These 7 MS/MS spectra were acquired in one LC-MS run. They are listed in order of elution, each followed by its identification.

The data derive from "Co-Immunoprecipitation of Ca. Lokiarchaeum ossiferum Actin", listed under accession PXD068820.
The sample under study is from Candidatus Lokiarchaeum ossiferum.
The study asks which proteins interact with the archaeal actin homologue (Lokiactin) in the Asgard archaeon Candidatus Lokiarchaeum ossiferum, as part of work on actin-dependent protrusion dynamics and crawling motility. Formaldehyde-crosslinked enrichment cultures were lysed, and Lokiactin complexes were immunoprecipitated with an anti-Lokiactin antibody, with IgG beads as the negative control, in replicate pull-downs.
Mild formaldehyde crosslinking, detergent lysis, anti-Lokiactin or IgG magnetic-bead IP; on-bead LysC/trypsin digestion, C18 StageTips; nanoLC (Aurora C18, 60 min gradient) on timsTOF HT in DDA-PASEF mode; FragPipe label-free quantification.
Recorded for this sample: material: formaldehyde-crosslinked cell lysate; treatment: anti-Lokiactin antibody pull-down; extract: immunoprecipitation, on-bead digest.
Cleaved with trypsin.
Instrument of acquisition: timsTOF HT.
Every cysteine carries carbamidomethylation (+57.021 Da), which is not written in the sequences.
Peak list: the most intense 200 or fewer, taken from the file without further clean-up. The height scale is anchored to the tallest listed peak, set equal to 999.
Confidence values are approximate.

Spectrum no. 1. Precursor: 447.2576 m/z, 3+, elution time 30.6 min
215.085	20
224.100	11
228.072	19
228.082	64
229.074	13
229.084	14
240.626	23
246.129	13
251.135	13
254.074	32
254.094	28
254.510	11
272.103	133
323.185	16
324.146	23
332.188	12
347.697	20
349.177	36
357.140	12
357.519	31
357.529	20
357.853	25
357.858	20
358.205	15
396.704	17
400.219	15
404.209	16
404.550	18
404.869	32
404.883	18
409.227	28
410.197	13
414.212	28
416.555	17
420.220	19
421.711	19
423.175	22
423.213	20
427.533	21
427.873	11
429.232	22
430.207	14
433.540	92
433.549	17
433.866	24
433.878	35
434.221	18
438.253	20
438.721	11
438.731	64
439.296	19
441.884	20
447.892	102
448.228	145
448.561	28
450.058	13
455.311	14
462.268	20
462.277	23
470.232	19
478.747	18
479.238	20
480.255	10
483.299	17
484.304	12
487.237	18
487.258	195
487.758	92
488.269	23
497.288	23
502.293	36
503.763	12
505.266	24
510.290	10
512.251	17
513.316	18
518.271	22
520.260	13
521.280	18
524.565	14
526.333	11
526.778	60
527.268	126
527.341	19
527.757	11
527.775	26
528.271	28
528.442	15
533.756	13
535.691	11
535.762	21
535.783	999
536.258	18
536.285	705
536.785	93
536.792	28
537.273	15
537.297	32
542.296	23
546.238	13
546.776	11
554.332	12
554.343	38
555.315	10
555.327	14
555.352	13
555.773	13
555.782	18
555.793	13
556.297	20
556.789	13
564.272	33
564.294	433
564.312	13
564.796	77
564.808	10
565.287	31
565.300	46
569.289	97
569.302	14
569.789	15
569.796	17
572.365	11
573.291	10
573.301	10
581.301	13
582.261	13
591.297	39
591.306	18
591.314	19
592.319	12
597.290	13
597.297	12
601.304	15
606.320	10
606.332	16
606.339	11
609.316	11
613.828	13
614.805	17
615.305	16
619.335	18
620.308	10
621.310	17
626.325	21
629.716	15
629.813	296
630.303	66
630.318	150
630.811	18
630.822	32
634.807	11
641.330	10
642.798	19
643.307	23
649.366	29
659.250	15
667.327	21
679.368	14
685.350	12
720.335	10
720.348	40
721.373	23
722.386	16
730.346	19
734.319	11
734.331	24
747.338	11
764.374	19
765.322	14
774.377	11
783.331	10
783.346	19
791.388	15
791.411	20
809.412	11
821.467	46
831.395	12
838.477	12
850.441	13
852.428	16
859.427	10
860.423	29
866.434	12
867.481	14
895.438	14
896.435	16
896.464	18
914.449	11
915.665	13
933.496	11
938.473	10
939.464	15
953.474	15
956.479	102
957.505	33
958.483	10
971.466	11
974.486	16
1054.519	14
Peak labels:
332.188 → y3
502.293 → y5
649.366 → y6
429.232 → y8^2
483.299 → b5
554.343 → b6
838.477 → b8
555.315 → y11-NH3^2
555.352 → b6+i
Proposed sequence: GRGIVAHFGLQGK
Match probability: 0.85
Lower-ranked matches: none found
Modifications: none; Matched intensity: 3%; Cleavages seen: 5 of 12; Species: Candidatus Lokiarchaeum; Measured neutral mass: 1338.751 Da; Residues whose order the peaks leave open: G1-V5, G9-L10, Q11-K13

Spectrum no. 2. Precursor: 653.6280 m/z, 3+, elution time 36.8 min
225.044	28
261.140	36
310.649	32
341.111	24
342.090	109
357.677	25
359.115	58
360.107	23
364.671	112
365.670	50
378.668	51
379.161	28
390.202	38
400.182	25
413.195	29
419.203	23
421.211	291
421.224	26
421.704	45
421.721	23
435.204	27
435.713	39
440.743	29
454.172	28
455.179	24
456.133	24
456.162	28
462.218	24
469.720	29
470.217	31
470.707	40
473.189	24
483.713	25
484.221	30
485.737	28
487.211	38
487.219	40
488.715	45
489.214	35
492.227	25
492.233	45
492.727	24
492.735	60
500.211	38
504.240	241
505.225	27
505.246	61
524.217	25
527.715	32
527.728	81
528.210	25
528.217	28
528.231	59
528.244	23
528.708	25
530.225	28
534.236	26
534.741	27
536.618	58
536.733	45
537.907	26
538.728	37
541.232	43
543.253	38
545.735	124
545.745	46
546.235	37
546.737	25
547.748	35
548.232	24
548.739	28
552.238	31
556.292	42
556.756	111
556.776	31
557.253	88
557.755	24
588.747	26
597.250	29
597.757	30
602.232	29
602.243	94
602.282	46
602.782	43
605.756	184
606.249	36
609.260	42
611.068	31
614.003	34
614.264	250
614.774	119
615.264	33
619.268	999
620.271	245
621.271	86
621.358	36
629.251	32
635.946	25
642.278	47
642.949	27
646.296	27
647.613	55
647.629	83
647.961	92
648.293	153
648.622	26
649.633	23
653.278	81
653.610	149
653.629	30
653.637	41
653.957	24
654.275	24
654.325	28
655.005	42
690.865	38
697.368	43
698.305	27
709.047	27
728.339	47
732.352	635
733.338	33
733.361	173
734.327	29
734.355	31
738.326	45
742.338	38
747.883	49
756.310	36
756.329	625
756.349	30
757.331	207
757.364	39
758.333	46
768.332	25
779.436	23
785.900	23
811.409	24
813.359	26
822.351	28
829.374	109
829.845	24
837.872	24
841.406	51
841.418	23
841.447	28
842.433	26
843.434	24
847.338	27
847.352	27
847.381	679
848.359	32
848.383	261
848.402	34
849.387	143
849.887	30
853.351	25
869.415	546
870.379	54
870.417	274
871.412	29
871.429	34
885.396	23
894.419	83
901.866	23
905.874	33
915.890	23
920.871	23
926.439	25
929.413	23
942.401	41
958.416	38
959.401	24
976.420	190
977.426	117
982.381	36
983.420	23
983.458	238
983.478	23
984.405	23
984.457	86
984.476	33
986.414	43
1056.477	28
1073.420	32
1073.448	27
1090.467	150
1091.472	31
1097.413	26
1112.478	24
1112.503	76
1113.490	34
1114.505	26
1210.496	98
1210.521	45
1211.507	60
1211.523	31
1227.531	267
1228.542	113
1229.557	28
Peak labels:
390.202 → y3
504.240 → y4
619.268 → y5
732.352 → y6
847.381 → y7
976.420 → y8
488.715 → y8^2
1090.467 → y9
545.735 → y9^2
602.282 → y10^2
552.238 → b5
609.260 → b6
756.329 → b7
378.668 → b7^2
869.415 → b8
435.204 → b8^2
983.458 → b9
492.233 → b9^2
1112.503 → b10
556.756 → b10^2
1227.531 → b11
614.264 → b11^2
487.211 → y4-NH3
602.243 → y5-NH3
357.677 → y6-H2O^2
829.374 → y7-H2O
958.416 → y8-H2O
959.401 → y8-NH3
1073.448 → y9-NH3
536.733 → y9-H2O^2
885.396 → y15-NH3^2
534.236 → b5-H2O
738.326 → b7-H2O
483.713 → b9-NH3^2
547.748 → b10-H2O^2
548.232 → b10-NH3^2
1210.496 → b11-NH3
605.756 → b11-NH3^2
728.339 → a7
841.418 → a8
647.629 → p-H2O^3
653.629 → p^3
473.189 → int EDID
489.214 → y8^2+i
505.246 → y4+i
546.235 → y9^2+i
546.737 → y9^2+2i
557.253 → b10^2+i
557.755 → b10^2+2i
602.782 → y10^2+i
620.271 → y5+i
621.271 → y5+2i
647.961 → p-H2O^3+i
648.293 → p-H2O^3+2i
648.622 → p-H2O^3+3i
653.957 → p^3+i
733.361 → y6+i
757.331 → b7+i
758.333 → b7+2i
848.383 → y7+i
849.387 → y7+2i
870.417 → b8+i
977.426 → y8+i
984.457 → b9+i
1091.472 → y9+i
1211.507 → b11-NH3+i
1228.542 → b11+i
Proposed sequence: GDIEHGFINEDIDNENK
Match probability: 0.99
Lower-ranked matches: none found
Modifications: none; Matched intensity: 64%; Cleavages seen: 10 of 16; Species: Candidatus Lokiarchaeum; Measured neutral mass: 1957.862 Da; Residues whose order the peaks leave open: G1-H5, E15-K17

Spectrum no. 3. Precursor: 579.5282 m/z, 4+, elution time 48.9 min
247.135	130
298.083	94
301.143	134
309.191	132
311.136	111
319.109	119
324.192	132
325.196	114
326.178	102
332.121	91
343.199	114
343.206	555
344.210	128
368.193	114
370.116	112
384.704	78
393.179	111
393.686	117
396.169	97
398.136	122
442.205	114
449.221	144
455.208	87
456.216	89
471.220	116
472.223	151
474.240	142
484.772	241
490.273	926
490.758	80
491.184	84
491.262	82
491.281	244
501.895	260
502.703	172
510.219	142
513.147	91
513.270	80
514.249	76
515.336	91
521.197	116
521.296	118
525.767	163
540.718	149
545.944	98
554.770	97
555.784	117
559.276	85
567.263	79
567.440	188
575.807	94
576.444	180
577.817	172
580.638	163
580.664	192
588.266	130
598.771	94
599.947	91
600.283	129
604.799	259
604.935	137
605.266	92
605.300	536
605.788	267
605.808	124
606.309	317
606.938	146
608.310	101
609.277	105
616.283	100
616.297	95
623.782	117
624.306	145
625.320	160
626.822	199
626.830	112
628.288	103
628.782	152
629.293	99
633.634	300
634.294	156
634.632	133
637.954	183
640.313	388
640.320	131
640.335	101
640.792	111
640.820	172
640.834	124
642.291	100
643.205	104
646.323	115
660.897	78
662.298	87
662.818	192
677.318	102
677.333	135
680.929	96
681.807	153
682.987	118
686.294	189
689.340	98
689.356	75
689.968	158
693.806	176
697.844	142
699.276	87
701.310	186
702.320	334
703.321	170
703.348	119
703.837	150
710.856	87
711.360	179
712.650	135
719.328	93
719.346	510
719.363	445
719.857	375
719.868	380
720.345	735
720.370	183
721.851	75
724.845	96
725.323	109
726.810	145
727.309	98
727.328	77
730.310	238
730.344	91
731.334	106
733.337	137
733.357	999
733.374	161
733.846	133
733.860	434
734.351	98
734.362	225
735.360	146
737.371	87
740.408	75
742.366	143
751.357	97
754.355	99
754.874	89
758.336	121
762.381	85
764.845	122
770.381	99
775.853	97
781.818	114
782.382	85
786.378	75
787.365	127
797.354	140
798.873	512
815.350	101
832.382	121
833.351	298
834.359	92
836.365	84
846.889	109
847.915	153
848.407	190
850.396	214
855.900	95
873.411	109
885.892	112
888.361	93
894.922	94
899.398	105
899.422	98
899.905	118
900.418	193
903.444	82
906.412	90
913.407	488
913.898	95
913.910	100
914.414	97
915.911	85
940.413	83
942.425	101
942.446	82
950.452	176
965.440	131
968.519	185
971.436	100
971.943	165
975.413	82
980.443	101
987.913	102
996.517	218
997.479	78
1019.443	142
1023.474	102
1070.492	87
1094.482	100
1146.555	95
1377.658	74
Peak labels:
343.206 → y3
490.273 → y4
605.300 → y5
719.346 → y6
850.396 → y7
786.378 → b7
393.686 → b7^2
996.517 → b9
604.799 → b11^2
640.320 → b12^2
733.357 → b13^2
798.873 → b14^2
855.900 → b15^2
913.407 → b16^2
609.277 → b16^3
325.196 → y3-H2O
326.178 → y3-NH3
588.266 → y5-NH3
702.320 → y6-NH3
832.382 → y7-H2O
833.351 → y7-NH3
1019.443 → y8-NH3
510.219 → y8-NH3^2
724.845 → b13-NH3^2
846.889 → b15-H2O^2
968.519 → a9
344.210 → y3+i
606.309 → y5+i
640.820 → b12^2+i
703.321 → y6-NH3+i
733.860 → b13^2+i
734.362 → b13^2+2i
834.359 → y7-NH3+i
913.910 → b16^2+i
914.414 → b16^2+2i
Proposed sequence: GAEERKDPLPDAWMNDFAPR
Match probability: 0.90
Lower-ranked matches: none found
Modifications: none; Matched intensity: 30%; Cleavages seen: 9 of 19; Species: Candidatus Lokiarchaeum; Measured neutral mass: 2314.084 Da; Residues whose order the peaks leave open: G1-D7, P8-L9, P10-D11, A18-R20

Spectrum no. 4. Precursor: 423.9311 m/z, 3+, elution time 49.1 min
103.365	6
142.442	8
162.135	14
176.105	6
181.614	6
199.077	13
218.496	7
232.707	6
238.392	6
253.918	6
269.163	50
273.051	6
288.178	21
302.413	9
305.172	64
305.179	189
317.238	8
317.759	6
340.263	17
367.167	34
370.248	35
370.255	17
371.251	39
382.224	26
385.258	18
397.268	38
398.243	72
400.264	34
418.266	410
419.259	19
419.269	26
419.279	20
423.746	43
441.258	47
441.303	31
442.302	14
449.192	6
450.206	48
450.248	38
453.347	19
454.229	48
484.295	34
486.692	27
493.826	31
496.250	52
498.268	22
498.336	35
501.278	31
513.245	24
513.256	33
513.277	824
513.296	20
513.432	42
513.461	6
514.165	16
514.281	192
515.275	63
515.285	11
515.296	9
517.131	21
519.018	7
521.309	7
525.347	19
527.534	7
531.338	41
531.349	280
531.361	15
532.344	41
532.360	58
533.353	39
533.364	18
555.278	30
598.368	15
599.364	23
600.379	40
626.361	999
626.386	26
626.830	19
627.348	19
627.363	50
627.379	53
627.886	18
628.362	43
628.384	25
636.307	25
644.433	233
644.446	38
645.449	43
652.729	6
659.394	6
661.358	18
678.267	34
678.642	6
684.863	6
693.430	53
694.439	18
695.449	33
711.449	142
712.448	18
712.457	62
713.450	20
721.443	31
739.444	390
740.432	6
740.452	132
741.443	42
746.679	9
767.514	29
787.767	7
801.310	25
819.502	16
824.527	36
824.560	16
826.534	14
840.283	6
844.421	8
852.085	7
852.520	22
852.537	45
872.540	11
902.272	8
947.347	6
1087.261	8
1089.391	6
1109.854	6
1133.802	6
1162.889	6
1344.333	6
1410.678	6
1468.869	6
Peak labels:
305.179 → y3
418.266 → y4
531.349 → y5
644.433 → y6
872.540 → y8
513.277 → b5
626.361 → b6
739.444 → b7
370.255 → y7-H2O^2
496.250 → b5-NH3
305.172 → b6-NH3^2
598.368 → a6
711.449 → a7
441.303 → int LIIT
419.269 → y4+i
442.302 → int LIIT+i
712.448 → a7+i
712.457 → a7+i
740.452 → b7+i
Proposed sequence: RAGIDLLIITGK
Match probability: 0.99
Lower-ranked matches: none found
Modifications: none; Matched intensity: 59%; Cleavages seen: 6 of 11; Species: Candidatus Lokiarchaeum; Measured neutral mass: 1268.771 Da; Residues whose order the peaks leave open: R1-I4, T10-K12

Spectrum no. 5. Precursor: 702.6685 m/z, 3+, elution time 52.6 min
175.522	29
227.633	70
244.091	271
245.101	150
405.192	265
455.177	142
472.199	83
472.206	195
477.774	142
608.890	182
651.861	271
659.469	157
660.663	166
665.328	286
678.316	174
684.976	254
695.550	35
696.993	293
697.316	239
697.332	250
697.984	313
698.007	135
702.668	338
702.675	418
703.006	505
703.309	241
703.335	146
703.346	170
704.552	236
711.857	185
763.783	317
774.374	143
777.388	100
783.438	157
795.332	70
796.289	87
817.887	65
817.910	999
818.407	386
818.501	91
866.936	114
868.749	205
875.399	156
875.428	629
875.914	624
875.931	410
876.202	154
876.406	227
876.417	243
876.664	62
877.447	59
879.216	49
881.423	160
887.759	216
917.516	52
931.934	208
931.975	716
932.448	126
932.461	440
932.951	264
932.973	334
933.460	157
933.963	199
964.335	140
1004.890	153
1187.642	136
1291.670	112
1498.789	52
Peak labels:
477.774 → y8^2
1291.670 → y11
711.857 → y12^2
817.910 → y14^2
875.428 → y15^2
931.975 → y16^2
244.091 → b2
472.206 → b4
455.177 → b4-NH3
696.993 → p-NH3^3
702.668 → p^3
697.332 → p-NH3^3+i
703.006 → p^3+i
703.335 → p^3+2i
703.346 → p^3+2i
818.407 → y14^2+i
875.931 → y15^2+i
Proposed sequence: DQIDPDMYSSHSLMVLVR
Match probability: 0.90
Lower-ranked matches: none found
Modifications: none; Matched intensity: 39%; Cleavages seen: 6 of 17; Species: Candidatus Lokiarchaeum; Measured neutral mass: 2104.984 Da; Residues whose order the peaks leave open: D1-Q2, P5-D6, Y8-S10, H11-R18

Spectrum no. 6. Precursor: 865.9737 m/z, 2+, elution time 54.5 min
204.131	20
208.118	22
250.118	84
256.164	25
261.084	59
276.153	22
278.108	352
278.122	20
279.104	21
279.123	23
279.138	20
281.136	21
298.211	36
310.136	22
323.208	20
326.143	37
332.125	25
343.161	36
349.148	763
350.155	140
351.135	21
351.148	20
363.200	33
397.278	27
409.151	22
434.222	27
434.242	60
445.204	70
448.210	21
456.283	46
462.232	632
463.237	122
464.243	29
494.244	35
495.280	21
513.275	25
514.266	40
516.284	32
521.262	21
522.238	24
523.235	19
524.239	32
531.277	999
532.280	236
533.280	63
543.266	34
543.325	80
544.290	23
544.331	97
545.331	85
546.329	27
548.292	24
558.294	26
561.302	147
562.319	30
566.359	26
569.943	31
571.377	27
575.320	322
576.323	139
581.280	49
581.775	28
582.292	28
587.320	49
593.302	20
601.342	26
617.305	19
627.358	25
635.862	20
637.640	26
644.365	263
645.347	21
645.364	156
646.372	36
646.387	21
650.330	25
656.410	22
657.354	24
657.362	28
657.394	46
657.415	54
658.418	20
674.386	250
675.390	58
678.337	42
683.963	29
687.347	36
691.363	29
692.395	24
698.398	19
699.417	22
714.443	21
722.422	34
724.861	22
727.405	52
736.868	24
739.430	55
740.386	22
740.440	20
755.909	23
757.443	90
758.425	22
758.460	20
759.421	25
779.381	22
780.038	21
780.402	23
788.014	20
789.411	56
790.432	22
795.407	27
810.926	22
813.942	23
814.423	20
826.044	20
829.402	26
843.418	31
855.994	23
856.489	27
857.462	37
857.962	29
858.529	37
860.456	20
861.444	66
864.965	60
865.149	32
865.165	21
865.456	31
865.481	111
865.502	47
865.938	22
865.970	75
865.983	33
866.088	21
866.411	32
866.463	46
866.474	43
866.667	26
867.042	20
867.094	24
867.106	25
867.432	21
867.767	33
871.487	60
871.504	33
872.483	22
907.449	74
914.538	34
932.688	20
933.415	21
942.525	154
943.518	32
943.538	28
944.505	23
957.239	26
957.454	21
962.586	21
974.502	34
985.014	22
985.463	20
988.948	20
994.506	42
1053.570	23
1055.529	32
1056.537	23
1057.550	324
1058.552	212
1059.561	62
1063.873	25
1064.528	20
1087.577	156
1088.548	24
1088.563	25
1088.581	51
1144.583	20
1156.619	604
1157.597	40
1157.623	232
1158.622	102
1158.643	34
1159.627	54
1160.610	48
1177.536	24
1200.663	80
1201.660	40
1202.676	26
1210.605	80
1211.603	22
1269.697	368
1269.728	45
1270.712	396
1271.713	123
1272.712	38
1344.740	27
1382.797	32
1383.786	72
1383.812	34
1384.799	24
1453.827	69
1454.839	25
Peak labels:
204.131 → y2
434.222 → y4
531.277 → y5
644.365 → y6
757.443 → y7
871.487 → y8
942.525 → y9
1057.550 → y10
1156.619 → y11
1269.697 → y12
1382.797 → y13
1453.827 → y14
727.405 → y14^2
278.108 → b2
349.148 → b3
462.232 → b4
575.320 → b5
674.386 → b6
789.411 → b7
860.456 → b8
974.502 → b9
1087.577 → b10
1200.663 → b11
513.275 → y5-H2O
739.430 → y7-H2O
261.084 → b2-NH3
332.125 → b3-NH3
445.204 → b4-NH3
558.294 → b5-NH3
657.362 → b6-NH3
843.418 → b8-NH3
957.454 → b9-NH3
250.118 → a2
434.242 → a4
646.387 → a6
857.462 → p-NH3^2
865.970 → p^2
298.211 → int AII
397.278 → int AIIV
350.155 → b3+i
463.237 → b4+i
464.243 → b4+2i
532.280 → y5+i
533.280 → y5+2i
576.323 → b5+i
645.364 → y6+i
646.372 → y6+2i
675.390 → b6+i
740.440 → y7-H2O+i
857.962 → p-NH3^2+i
872.483 → y8+i
1058.552 → y10+i
1059.561 → y10+2i
1088.581 → b10+i
1157.623 → y11+i
1158.622 → y11+2i
1159.627 → y11+3i
1201.660 → b11+i
1383.812 → y13+i
1454.839 → y14+i
Proposed sequence: NYAIIVDANLLPTEGK
Match probability: 0.99
Lower-ranked matches: none found
Modifications: none; Matched intensity: 63%; Cleavages seen: 12 of 15; Species: Candidatus Lokiarchaeum; Measured neutral mass: 1729.933 Da; Residues whose order the peaks leave open: N1-Y2, T13-E14, G15-K16

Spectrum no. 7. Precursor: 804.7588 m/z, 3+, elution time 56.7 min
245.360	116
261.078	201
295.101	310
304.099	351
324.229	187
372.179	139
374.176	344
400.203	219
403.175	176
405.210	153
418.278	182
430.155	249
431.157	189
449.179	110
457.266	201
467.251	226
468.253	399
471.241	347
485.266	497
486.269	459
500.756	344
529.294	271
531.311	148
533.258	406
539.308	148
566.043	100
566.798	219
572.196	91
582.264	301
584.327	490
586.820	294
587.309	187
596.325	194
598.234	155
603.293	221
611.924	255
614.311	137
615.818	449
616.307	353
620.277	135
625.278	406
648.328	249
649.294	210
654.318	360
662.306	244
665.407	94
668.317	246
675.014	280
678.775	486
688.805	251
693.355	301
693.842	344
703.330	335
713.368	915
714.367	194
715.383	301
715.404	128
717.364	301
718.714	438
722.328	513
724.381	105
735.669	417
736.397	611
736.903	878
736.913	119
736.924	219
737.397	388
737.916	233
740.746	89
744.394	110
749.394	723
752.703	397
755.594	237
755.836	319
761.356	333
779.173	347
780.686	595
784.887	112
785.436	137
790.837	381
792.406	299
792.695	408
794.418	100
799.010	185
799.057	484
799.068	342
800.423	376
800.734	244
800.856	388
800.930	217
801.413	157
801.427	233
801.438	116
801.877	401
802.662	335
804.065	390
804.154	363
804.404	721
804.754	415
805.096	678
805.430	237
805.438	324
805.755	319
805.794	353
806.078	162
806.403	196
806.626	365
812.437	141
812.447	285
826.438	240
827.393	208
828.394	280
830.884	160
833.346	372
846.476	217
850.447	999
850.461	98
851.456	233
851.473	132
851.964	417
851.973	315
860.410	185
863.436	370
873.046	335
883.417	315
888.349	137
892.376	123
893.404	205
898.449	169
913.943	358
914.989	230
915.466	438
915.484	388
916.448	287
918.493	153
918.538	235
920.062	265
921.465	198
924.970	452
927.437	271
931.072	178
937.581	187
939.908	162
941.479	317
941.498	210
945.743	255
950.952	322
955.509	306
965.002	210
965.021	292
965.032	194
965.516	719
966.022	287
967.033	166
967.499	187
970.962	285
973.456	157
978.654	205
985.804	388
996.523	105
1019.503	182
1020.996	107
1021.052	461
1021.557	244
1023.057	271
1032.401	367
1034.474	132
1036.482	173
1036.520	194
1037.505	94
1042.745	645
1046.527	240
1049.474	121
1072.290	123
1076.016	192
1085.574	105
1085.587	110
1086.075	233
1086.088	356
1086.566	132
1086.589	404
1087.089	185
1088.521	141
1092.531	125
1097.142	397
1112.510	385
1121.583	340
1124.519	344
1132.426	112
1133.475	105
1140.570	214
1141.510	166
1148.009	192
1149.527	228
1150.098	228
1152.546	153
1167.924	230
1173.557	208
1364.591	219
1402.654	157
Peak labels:
1036.520 → y9
736.397 → y13^2
850.447 → y15^2
914.989 → y16^2
1021.052 → y18^2
1085.574 → y19^2
1150.098 → y20^2
372.179 → b3
485.266 → b4
584.327 → b5
713.368 → b6
812.447 → b7
941.479 → b8
921.465 → y8-H2O
1019.503 → y9-NH3
566.798 → y10-NH3^2
792.406 → y14-NH3^2
955.509 → y17-H2O^2
467.251 → b4-H2O
794.418 → b7-H2O
457.266 → a4
714.367 → b6+i
736.903 → y13^2+i
915.484 → y16^2+i
1021.557 → y18^2+i
1086.075 → y19^2+i
Proposed sequence: IEEIVEVEPPKIPM[Oxidation]DFAQALK
Match probability: 0.90
Lower-ranked matches: none found
Modifications: oxidation on M14; Matched intensity: 16%; Cleavages seen: 9 of 20; Species: Candidatus Lokiarchaeum; Measured neutral mass: 2411.255 Da; Residues whose order the peaks leave open: P9-I12, P13-K21